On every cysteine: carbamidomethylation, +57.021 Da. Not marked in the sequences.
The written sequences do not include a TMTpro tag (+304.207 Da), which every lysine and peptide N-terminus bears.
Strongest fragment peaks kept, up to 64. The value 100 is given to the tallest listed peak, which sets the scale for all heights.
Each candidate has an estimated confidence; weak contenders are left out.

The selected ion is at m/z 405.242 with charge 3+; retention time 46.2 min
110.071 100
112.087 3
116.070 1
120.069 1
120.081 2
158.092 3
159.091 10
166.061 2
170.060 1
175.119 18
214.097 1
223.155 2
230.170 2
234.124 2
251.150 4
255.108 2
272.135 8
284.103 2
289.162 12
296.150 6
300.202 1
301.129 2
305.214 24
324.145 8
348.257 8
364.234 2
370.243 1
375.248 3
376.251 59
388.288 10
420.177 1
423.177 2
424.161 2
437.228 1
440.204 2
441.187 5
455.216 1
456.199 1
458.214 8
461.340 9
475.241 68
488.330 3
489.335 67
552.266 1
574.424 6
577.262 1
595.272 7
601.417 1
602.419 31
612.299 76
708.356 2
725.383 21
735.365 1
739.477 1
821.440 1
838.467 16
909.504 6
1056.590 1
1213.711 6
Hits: {"ALLHWNR": "99%"}
Modified residues: only the fixed ones
Formula: C50[13C]7H89N15[15N]2O12
Intensity explained: 91%
Bonds covered: 6 of 6
Neutral mass: 1212.704 Da
Stretches of unproven order: none
Annotation: {"175.12": "y1", "289.16": "y2", "475.24": "y3", "612.30": "y4", "725.38": "y5", "838.47": "y6", "376.25": "b1", "489.34": "b2", "602.42": "b3", "739.48": "b4", "370.24": "b4 2+", "158.09": "y1-NH3", "272.14": "y2-NH3", "458.21": "y3-NH3", "595.27": "y4-NH3", "708.36": "y5-NH3", "821.44": "y6-NH3", "348.26": "a1", "461.34": "a2", "574.42": "a3", "1213.71": "precursor", "223.16": "internal LH-CO", "251.15": "internal LH", "296.15": "internal HW-CO", "301.13": "internal WN", "324.15": "internal HW", "364.23": "internal LLH", "437.23": "internal LHW", "110.07": "imm H", "112.09": "imm R-NH3", "159.09": "imm W", "305.21": "whole tag"}

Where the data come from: Sample from Rattus norvegicus. Sample details: material: hippocampus; time: young adult (8 weeks old at start); tmt mix: ethanol gavage and water gavage rats; fraction: 18. Proteolytic enzyme: trypsin. Recorded on Q Exactive HF.